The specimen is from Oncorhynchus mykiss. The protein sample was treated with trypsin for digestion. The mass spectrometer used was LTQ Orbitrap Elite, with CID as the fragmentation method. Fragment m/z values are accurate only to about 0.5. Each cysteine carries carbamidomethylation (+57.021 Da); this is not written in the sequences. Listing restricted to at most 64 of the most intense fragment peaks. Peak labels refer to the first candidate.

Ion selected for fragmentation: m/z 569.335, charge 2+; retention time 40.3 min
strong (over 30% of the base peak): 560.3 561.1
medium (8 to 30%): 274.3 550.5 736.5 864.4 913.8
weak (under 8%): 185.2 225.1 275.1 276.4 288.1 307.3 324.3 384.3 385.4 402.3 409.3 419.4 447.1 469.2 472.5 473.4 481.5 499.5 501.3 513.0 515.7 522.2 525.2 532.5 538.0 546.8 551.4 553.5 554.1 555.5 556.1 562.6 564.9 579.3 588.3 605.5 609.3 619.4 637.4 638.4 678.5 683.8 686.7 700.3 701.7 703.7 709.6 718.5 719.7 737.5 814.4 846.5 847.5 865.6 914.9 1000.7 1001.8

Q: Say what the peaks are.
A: 225.1 (b2), 274.3 (y3), 324.3 (b3), 402.3 (y4), 419.4 (b4-H2O), 501.3 (y5), 532.5 (b5-H2O), 550.5 (b5), 551.4 (b5 13C), 560.3 (prec-H2O(2+)), 588.3 (y6), 637.4 (b6), 701.7 (y7), 718.5 (b7-H2O), 736.5 (b7), 737.5 (b7 13C), 846.5 (b8-H2O), 864.4 (b8), 913.8 (y9), 914.9 (y9 13C), 1000.7 (y10)

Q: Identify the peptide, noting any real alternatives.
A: HSVLISVKPSA
Confidence in the match: very strong